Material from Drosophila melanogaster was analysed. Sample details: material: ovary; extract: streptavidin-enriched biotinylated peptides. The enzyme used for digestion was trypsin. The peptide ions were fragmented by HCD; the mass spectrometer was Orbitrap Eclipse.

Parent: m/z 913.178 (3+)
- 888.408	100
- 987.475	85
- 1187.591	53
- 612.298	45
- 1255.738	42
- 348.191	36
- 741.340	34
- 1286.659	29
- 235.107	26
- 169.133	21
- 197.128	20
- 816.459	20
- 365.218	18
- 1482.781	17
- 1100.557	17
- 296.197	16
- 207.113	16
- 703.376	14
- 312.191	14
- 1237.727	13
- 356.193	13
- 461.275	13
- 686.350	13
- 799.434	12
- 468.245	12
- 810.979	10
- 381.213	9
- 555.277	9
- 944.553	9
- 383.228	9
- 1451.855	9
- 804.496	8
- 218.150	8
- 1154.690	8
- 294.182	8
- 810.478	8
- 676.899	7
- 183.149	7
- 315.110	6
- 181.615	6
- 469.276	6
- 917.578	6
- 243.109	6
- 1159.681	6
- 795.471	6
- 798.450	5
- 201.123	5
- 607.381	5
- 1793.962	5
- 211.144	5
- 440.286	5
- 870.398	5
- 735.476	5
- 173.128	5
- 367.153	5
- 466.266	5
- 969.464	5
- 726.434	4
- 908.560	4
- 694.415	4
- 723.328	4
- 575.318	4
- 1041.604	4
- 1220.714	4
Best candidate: SFLLNQLKPITPVVSLVFEGSSYAK
Confidence: very strong, 99%
PTMs: none
Calculated mass: 2736.5102 Da
Matched intensity: 91%
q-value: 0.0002
Protein: Meiosis regulator and mRNA stability factor 1, isoform D (Marf1, Q7KWG9)
Position in protein: 275-299
Stretches of unproven order: S1-F2, A24-K25
Interpreted peaks: PV-28 internal = 169.133; PI-28 internal = 183.149; PV internal = 197.128; y2-17 = 201.123; a2 = 207.113; PI internal = 211.144; y2 = 218.150; b2 = 235.107; NQ internal = 243.109; PIT-18 internal = 294.182; PVV internal = 296.197; PIT internal = 312.191; b3 = 348.191; LNQ internal = 356.193; y3 = 381.213; PVVS internal = 383.228; KPIT internal = 440.286; b4 = 461.275; y4 = 468.245; LLNQ internal = 469.276; y5 = 555.277; b5 = 575.318; PITPVV internal = 607.381; y6 = 612.298; b12^2+ = 676.899; b6-17 = 686.350; b6 = 703.376; y7-18 = 723.328; b13^2+ = 726.434; y7 = 741.340; b7-18 = 798.450; b7-17 = 799.434; b15-18^2+ = 810.478; b15-18^2+ isotope = 810.979; b7 = 816.459; y8-18 = 870.398; y8 = 888.408; b8 = 944.553; y9-18 = 969.464; y9 = 987.475; b9 = 1041.604; y10 = 1100.557; b10 = 1154.690; y11 = 1187.591; b11-18 = 1237.727; b11 = 1255.738; y12 = 1286.659; b13 = 1451.855; y14 = 1482.781; y17 = 1793.962